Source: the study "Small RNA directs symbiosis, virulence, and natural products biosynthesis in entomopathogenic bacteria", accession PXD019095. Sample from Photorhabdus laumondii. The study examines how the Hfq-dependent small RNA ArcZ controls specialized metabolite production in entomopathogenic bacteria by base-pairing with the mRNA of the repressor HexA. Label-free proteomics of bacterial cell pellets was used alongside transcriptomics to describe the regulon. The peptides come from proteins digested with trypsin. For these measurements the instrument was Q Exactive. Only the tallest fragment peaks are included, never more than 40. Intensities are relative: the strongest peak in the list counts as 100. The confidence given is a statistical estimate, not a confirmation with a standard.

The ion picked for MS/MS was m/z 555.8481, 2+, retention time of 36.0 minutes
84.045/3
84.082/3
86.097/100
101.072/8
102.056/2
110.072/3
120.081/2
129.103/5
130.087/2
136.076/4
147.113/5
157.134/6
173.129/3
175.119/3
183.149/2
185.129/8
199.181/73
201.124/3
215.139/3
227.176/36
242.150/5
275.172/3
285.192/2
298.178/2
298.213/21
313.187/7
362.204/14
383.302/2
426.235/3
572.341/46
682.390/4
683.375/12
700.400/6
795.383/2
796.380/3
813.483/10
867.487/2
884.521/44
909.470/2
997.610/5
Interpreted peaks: 147.113 (y(1) +K); 275.172 (y(2) +Q); 362.204 (y(3) +S); 572.341 (y(5) +PI); 700.400 (y(6) +Q); 813.483 (y(7) +L); 884.521 (y(8) +A); 997.610 (y(9) +I); 227.176 (b(2) +II); 298.213 (b(3) +A); 129.103 (y(1)-18); 130.087 (y(1)-17); 682.390 (y(6)-18); 683.375 (y(6)-17); 867.487 (y(8)-17); 199.181 (a(2)); 157.134 (int(IA-28)); 173.129 (int(IS-28)); 185.129 (int(IA)); 201.124 (int(IS)); 242.150 (int(LQ)); 298.178 (int(PIS)); 313.187 (int(ALQ)); 426.235 (int(QPIS)); 84.045 (imm(Q-17)); 84.082 (imm(K-17)); 86.097 (imm(L/I)); 101.072 (imm(Q))
Assignment: IIALQPISQK - very high, 99%
Modifications: none; Theoretical neutral mass: 1109.6808 Da; Error: +0.7 ppm; Matched intensity: 93%; Backbone bonds with an ion: 8 of 9; Source protein: 7-carboxy-7-deazaguanine synthase (queE, A0A6L9JRV8); Organism: Photorhabdus laumondii; Neutral mass: 1109.682 Da; Stretches of unproven order: P6-I7